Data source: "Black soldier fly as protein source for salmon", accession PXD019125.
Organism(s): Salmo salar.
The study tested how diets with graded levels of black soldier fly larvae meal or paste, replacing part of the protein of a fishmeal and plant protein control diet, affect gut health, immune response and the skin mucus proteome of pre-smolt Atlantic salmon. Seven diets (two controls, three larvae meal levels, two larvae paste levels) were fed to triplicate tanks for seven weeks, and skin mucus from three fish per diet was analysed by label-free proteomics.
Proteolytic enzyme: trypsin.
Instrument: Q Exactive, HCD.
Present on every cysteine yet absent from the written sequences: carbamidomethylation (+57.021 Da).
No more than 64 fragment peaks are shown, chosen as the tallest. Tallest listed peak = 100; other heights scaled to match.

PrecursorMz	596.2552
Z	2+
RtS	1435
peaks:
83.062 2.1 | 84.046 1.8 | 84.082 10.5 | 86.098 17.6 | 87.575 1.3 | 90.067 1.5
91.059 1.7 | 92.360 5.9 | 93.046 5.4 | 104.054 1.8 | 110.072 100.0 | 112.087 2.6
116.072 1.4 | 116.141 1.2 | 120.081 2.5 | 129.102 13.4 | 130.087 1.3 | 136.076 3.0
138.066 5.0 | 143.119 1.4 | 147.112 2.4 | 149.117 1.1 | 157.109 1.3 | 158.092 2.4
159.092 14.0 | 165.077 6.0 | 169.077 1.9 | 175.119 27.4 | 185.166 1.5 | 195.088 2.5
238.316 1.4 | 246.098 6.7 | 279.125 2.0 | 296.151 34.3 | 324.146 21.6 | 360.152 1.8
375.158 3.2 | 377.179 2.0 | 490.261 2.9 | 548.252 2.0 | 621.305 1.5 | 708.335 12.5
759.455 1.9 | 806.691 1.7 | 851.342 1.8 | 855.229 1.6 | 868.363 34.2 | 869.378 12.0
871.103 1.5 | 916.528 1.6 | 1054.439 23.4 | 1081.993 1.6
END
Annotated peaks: 175.119 y1 +R; 377.179 y3 +SD; 490.261 y4 +L; 621.305 y5 +M; 708.335 y6 +S; 868.363 y7 +C; 1054.439 y8 +W; 324.146 b2 +HW; 157.109 y1-H2O; 158.092 y1-NH3; 360.152 y3-NH3; 851.342 y7-NH3; 296.151 a2; 86.098 immonium L/I; 104.054 immonium M; 110.072 immonium H; 112.087 immonium R-NH3; 159.092 immonium W
Interpretation: HWCSMLSDR (99%)
PTMs: only the fixed ones
Formula: C49H74N16O15S2
Calculated monoisotopic mass: 1190.4961 Da
Error: -0.2 ppm
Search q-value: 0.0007
Precursor neutral mass: 1190.496 Da
Stretches of unproven order: S7-D8